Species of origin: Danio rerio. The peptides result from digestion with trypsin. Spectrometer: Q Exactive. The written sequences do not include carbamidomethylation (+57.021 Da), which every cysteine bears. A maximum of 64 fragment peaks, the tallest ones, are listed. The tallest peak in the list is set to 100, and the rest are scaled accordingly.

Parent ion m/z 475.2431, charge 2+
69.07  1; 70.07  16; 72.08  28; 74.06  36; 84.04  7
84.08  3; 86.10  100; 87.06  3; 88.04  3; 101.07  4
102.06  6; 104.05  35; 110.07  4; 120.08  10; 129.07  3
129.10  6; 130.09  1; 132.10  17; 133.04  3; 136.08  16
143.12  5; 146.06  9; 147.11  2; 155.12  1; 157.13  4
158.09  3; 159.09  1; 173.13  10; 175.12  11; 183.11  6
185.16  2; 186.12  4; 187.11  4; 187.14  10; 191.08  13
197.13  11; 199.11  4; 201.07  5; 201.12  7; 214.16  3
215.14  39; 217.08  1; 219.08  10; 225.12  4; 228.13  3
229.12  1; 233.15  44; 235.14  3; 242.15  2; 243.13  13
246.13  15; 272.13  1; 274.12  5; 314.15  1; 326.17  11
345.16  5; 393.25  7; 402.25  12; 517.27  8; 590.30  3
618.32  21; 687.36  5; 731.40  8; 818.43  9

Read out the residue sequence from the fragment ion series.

A precursor at m/z 475.2431 with charge 2+ means a neutral mass of 948.472 Da.

For the y series, read from the C-terminus and start from water plus a proton (19.018):
y1 175.12: +156.10 = R
y3 402.25: +227.13 = possibly A + R, or L/I + N, or Q + V (order not shown)
y4 517.27: +115.02 = D
y5 618.32: +101.05 = T
y6 731.40: +113.08 = L/I
y7 818.43: +87.03 = S
From the final y ion to the whole peptide (MH+): 131.05 = M

That gives MSLTD[227.13 Da]R; these steps do not settle the rest. Leu and Ile weigh the same, so both are written L.

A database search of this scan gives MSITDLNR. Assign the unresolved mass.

227.13 = LN (calculated 227.127)
The peptide's calculated mass is 948.470 Da.

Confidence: confident, 99%
Peak identities: 86.10 (imm(L/I)), 74.06 (imm(T)), 104.05 (imm(M)), 618.32 (y(5)), 191.08 (a(2)), 402.25 (y(3)), 175.12 (y(1)), 219.08 (b(2)), 818.43 (y(7)), 517.27 (y(4)), 731.40 (y(6)), 201.07 (b(2)-H2O), 87.06 (imm(N)), 88.04 (imm(D)), 158.09 (y(1)-NH3), 314.15 (b(3)-H2O), 272.13 (y(2)-NH3)